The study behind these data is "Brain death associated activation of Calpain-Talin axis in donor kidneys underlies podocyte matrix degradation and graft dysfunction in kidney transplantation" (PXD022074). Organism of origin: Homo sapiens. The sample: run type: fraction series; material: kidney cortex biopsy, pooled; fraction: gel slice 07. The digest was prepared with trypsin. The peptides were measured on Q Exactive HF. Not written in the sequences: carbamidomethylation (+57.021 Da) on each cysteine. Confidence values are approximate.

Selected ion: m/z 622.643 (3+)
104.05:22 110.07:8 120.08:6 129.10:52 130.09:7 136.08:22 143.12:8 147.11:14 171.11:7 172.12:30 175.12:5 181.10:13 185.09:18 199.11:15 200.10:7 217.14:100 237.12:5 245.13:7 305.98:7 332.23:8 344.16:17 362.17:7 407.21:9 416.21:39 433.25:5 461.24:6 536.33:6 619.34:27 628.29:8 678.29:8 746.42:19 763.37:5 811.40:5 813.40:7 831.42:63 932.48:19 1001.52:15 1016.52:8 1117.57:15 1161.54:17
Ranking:
* MLPTYVCGLPDGTEKGK 90%
Molecular formula: C81H132N20O26S2 | Calculated mass: 1864.9063 Da | Share of listed intensity explained: 73% | Protein match: Hexokinase HKDC1 (HKDC1, Q2TB90) | Taxon: Homo sapiens | Observed mass: 1864.907 Da
Fragment ions:
- Imm-M, 104.05
- y1-H2O, 129.10
- y1-NH3, 130.09
- Imm-Y, 136.08
- internal GL-CO, 143.12
- y1, 147.11
- internal GL, 171.11
- internal PT-H2O, 181.10
- internal PT, 199.11
- a2, 217.14
- b2, 245.13
- y3, 332.23
- internal PTY-H2O, 344.16
- internal PTY, 362.17
- y8-H2O(2+), 407.21
- y8(2+), 416.21
- internal PTYV, 461.24
- y6, 619.34
- internal PDGTEK, 628.29
- internal PTYVCG, 678.29
- y15(2+), 811.40
- y8-H2O, 813.40
- y8, 831.42
- y10, 1001.52